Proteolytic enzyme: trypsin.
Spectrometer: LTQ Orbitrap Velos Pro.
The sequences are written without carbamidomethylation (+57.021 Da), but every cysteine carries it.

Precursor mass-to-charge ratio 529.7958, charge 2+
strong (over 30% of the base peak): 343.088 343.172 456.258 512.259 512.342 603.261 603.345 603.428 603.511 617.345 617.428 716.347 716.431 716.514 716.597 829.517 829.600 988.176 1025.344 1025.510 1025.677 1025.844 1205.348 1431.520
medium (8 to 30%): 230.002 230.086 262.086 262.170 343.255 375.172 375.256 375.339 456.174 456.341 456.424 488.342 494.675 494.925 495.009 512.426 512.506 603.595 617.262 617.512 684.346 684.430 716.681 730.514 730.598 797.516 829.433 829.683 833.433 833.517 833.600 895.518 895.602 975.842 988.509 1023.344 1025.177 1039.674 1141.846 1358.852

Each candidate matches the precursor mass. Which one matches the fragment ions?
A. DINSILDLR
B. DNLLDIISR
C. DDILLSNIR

It is B, DNLLDIISR. For the b and y ions, the match counts are 2 for A, 7 for B and 0 for C.

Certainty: 99%
Annotation:
* 603.35 = y5
* 716.43 = y6
* 829.52 = y7
* 230.09 = b2
* 343.17 = b3
* 456.26 = b4
* 684.35 = b6